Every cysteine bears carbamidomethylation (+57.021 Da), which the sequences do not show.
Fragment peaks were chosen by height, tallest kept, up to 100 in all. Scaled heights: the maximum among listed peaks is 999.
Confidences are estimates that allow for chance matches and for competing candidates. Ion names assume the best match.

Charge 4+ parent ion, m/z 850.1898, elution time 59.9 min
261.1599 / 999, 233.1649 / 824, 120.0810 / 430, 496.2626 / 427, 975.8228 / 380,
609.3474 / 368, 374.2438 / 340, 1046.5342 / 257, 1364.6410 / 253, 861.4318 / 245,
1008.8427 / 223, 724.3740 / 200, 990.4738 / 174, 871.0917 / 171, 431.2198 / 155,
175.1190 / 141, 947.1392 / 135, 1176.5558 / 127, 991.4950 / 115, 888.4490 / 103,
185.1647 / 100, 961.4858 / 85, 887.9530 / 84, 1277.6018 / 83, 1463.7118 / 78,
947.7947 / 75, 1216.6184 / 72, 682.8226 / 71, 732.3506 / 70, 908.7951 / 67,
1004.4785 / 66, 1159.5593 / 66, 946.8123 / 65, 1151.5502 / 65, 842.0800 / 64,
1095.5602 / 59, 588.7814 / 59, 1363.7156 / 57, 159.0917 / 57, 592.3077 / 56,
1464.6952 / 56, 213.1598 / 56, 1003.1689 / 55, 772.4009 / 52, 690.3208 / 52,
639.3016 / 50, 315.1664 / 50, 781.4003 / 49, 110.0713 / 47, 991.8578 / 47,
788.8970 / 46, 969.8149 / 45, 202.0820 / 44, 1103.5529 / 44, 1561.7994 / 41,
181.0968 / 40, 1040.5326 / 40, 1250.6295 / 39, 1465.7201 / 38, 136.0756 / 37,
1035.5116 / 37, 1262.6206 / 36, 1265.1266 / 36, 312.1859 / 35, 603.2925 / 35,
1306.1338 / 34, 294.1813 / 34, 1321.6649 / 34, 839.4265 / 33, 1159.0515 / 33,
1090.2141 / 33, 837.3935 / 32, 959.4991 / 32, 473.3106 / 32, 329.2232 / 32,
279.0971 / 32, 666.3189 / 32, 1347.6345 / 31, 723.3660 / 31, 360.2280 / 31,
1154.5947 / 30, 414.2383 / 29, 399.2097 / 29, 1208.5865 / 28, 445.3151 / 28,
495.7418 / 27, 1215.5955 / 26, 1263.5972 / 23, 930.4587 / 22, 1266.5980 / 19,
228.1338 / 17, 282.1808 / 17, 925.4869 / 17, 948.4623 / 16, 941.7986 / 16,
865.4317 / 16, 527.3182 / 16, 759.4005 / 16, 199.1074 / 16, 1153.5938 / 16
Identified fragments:
mz,ion
175.1190,y1 +R
399.2097,y3 +SH
496.2626,y4 +P
609.3474,y5 +L
724.3740,y6 +D
861.4318,y7 +H
431.2198,y7^2+
990.4738,y8 +E
495.7418,y8^2+
1176.5558,y9 +W
588.7814,y9^2+
1277.6018,y10 +T
639.3016,y10^2+
1364.6410,y11 +S
682.8226,y11^2+
1463.7118,y12 +V
732.3506,y12^2+
788.8970,y13^2+ +L
839.4265,y14^2+ +T
887.9530,y15^2+ +P
592.3077,y15^3+
961.4858,y16^2+ +F
1262.6206,y21^2+
842.0800,y21^3+
1306.1338,y22^2+ +S
871.0917,y22^3+
908.7951,y23^3+ +L
946.8123,y24^3+ +N
975.8228,y25^3+ +S
1008.8427,y26^3+ +V
1046.5342,y27^3+ +L
1095.5602,y28^3+ +F
261.1599,b2 +IF
374.2438,b3 +L
473.3106,b4 +V
930.4587,b24^3+
959.4991,b17-NH3^2+
233.1649,a2
445.3151,a4
181.0968,PT-H2O internal
185.1647,LV-CO internal
199.1074,PT internal
202.0820,SN internal
213.1598,LV internal
228.1338,NL internal
279.0971,YD internal
315.1664,SNL internal
360.2280,FLV internal
414.2383,LVSN internal
603.2925,PARYD internal
110.0713,imm H
120.0810,imm F
136.0756,imm Y
159.0917,imm W
888.4490,y15^2+ M+1
947.1392,y24^3+ M+1
Peptide matches:
* IFLVSNLSPARYDFPTLVSTWEHDLPSHR 99%
Mods: none
Formula: C157H233N41O44
Calculated monoisotopic mass: 3396.7255 Da
Error: +1.3 ppm
Matched intensity: 82%
Cleavages seen: 23 of 28
Protein's organism: Homo sapiens
Measured neutral mass: 3396.730 Da

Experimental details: Biological source: Homo sapiens. Digest: trypsin. How were the ions fragmented? By HCD.